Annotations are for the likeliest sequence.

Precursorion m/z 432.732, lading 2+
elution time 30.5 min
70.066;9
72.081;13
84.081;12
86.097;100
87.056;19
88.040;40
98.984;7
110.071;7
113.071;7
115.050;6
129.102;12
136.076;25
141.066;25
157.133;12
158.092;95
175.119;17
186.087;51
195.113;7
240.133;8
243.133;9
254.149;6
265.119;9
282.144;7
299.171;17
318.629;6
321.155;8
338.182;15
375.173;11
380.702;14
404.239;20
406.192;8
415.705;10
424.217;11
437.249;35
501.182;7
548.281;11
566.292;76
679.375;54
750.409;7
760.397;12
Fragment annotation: {"175.119": "y(1) +R", "338.182": "y(2) +Y", "437.249": "y(3) +V", "566.292": "y(4) +E", "679.375": "y(5) +L", "750.409": "y(6) +A", "186.087": "b(2) +NA", "299.171": "b(3) +L", "321.155": "y(2)-NH3", "548.281": "y(4)-H2O", "282.144": "b(3)-NH3", "87.056": "a(1)", "158.092": "a(2)", "424.217": "precursor-NH3++", "243.133": "int. LE", "72.081": "Imm-V", "86.097": "Imm-L/I", "136.076": "Imm-Y"}
Best candidate: NALEVYR [very strong, 99%]
Theoretical neutral mass: 863.4501 Da
Backbone bonds with an ion: 6 of 6
Protein's organism: Bos taurus
Observed mass: 863.449 Da

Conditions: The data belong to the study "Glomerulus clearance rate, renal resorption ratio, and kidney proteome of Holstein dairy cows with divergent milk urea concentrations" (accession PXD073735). The specimen is from Bos taurus. Protease for the digest: trypsin. Spectrometer: Q Exactive HF.